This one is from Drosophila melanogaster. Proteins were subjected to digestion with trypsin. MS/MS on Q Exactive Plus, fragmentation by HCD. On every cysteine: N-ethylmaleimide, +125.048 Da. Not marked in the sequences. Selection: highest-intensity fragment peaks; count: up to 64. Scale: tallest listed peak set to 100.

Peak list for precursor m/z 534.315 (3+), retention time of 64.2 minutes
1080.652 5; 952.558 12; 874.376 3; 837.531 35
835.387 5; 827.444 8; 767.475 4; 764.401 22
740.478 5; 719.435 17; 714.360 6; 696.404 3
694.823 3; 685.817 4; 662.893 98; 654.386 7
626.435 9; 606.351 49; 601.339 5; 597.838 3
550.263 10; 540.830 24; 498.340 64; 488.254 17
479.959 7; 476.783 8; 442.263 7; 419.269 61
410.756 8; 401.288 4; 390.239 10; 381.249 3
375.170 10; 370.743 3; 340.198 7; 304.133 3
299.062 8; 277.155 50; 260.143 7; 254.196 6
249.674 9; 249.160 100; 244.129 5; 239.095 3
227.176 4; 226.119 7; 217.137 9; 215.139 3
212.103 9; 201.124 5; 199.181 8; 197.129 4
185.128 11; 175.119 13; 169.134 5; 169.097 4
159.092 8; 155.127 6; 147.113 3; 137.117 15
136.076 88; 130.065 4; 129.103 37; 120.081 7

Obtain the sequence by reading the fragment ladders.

Precursor (3+) at m/z 534.315: neutral mass 1599.923 Da.

For the y series, read from the C-terminus and start from water plus a proton (19.018):
y1 175.119: +156.101 = R
y3 401.288: +226.169 = a gap consistent with L/I + L/I
y4 498.340: +97.052 = P
y5 626.435: +128.095 = K
y6 740.478: +114.043 = N
y7 837.531: +97.053 = P
y8 952.558: +115.027 = D
y9 1080.652: +128.094 = K
The last y ion falls 520.28 short of MH+, which corresponds to unidentified residues

Take a proton (1.007) as the start and read the b series from the N-terminus:
b2 277.155: +276.148 = a mass that would fit L/I + Y
b3 390.239: +113.084 = L/I
b 764.401: +374.162 = unidentified residues

From b 390.239, y 1080.652 and the neutral mass: 131.05 = M

These steps get as far as <gap 276.148>LMKDPNKP<gap 226.169>R, leaving the gaps open. I and L are not distinguished.

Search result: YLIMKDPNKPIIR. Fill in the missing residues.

The gap of 276.148 is YL, calculated 276.147.
The gap of 226.169 is II, calculated 226.168.
Peptide mass: 1599.917 Da (calculated).

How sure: confident, 99%
Fragment ions: a2 = 249.160, y11 2+ = 662.893, Y immonium = 136.076, y4 = 498.340, y7 2+ = 419.269, b2 = 277.155, y10 2+ = 606.351, y7 = 837.531, y9 2+ = 540.830, b6 = 764.401, b8 2+ = 488.254, y12 2+ = 719.435, y1 = 175.119, y8 = 952.558, b3 = 390.239, internal MKD = 375.170, y4 2+ = 249.674, internal PN = 212.103, y5 = 626.435, internal LI-CO = 199.181, y7-NH3 2+ = 410.756, y8 2+ = 476.783, y11 3+ = 442.263, internal MK = 260.143, internal PNK = 340.198, y12 3+ = 479.959, y9 = 1080.652, y6 = 740.478, internal KD = 244.129, internal LI = 227.176, y3 = 401.288, y10-NH3 2+ = 597.838, y6 2+ = 370.743